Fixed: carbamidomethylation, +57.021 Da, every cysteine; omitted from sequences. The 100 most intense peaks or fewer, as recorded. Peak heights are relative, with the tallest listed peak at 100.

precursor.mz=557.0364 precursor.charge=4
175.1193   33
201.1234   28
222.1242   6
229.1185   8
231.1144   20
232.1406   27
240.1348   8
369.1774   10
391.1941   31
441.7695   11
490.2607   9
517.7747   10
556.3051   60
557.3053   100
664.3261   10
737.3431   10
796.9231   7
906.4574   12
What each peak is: 175.12 -> y_1+; 391.19 -> y_3+; 490.26 -> y_4+; 664.33 -> y_6+; 906.46 -> y_8+; 517.77 -> y_9++; 796.92 -> y_15++; 201.12 -> internal VE-CO; 229.12 -> internal VE
Peptide candidates:
1. EFVEKTDGSVVKLESSVSER (90%)
Monoisotopic mass: 2224.1223 Da; Precursor error: -2.6 ppm; Cleavages seen: 7 of 19; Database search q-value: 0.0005; Source protein: Neurabin-1 (Ppp1r9a, O35867); Protein positions: 104-123; Neutral mass: 2224.116 Da; Stretches of unproven order: E1-K5, T6-V11, L13-E14, S18-E19

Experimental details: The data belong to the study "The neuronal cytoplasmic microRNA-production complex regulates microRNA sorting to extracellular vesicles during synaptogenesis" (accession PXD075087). The sample material stems from Rattus norvegicus. Experimental condition: material: primary embryonic neurons; time: 7 days in vitro; treatment: TRBP antibody immunoprecipitation. enzyme=trypsin. Data acquired on Q Exactive Plus.